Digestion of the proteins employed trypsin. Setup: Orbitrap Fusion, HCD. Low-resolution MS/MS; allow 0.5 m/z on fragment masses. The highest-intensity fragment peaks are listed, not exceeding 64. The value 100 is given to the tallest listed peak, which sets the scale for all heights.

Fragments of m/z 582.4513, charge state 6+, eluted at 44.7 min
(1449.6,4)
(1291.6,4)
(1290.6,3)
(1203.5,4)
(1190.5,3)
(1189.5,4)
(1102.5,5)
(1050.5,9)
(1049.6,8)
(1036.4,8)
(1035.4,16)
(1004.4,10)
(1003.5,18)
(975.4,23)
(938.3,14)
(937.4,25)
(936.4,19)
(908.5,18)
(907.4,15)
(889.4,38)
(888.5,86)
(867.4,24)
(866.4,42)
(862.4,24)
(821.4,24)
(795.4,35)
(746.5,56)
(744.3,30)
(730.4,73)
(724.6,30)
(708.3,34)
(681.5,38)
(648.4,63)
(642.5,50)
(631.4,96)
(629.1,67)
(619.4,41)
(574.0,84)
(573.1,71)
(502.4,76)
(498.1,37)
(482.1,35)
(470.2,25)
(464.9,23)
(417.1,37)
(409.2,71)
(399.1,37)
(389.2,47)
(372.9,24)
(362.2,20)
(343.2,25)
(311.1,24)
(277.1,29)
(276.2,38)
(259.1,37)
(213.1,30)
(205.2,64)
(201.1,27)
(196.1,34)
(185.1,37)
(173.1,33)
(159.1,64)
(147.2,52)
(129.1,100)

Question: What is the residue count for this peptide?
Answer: A total of 31 residues.

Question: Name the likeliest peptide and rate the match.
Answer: RHDPDEADRALQSHLNSVSATWHAFGQTTNK (prob. 99%)

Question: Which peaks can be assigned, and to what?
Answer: 129.1 a1 or y1-H2O, 147.2 y1, 159.1 immonium W, 205.2 b3++, 276.2 b2-H2O, 311.1 b5++, 362.2 y3, 409.2 b3, 502.4 y9++, 619.4 b16+++, 648.4 y6, 681.5 b18+++ or y12++, 746.5 b13++, 795.4 y7, 821.4 b7, 862.4 b15-H2O++, 866.4 y8, 867.4 y8 isotope, 908.5 a8 or y25-H2O+++, 936.4 b8, 1003.5 y9, 1004.4 y9 isotope, 1189.5 y10, 1190.5 y10 isotope, 1290.6 y11

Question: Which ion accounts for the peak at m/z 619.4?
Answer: m/z 619.4 is due to b16+++, that is, the first 16 residues (RHDPDEADRALQSHLN), charge 3+.